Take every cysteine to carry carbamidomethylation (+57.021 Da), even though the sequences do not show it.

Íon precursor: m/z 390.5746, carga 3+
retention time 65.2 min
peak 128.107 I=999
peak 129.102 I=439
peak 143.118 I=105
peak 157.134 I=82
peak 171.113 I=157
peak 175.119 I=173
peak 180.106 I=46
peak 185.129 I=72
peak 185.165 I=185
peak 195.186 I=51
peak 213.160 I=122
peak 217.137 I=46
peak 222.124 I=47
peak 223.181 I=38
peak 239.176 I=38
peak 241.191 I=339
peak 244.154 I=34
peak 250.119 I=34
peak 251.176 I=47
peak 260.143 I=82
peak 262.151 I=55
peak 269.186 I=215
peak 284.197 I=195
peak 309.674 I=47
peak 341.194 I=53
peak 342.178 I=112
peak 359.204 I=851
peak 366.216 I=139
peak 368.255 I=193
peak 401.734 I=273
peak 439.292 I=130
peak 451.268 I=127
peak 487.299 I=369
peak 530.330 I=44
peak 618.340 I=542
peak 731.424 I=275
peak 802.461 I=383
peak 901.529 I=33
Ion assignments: 128.11 a1; 143.12 internal-VA-28; 157.13 internal-AL-28; 171.11 internal-VA; 175.12 y1; 180.11 y3(2+); 185.13 internal-AL; 185.17 internal-IV-28; 213.16 internal-IV; 241.19 a2; 244.15 y4(2+); 251.18 b2-18; 260.14 internal-MK; 262.15 y2; 269.19 b2; 284.20 internal-IVA; 309.67 y5(2+); 341.19 y3-18; 342.18 y3-17; 359.20 y3; 366.22 y6(2+); 368.26 b3; 401.73 y7(2+); 439.29 b4; 451.27 y8(2+); 487.30 y4; 618.34 y5; 731.42 y6; 802.46 y7; 901.53 y8
Proposed sequence: [Acetyl]-LIVALMKPSR
Estimated probability: 0.99
Also possible: -
PTMs: acetylation on the N-terminus | Chemical formula: C53H96N14O13S | Mass error: +1.5 ppm | Explained intensity: 90% | Bond coverage: 8 of 9 | From protein: Annexin A5 (ANXA5, P08758) | Protein positions: 80-89 | Species: Homo sapiens | Precursor neutral mass: 1168.702 Da | Order not fixed by the main ion series: L1-I2

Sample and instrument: The sample material stems from Homo sapiens. Sample conditions: clinical group: histologically normal; time: adult; material: retina; extract: SDS-PAGE gel protein fractionation; method: gel fractionation, LTQ Orbitrap Elite; fraction: 17. The protease used was trypsin. MS2 fragmentation method: HCD.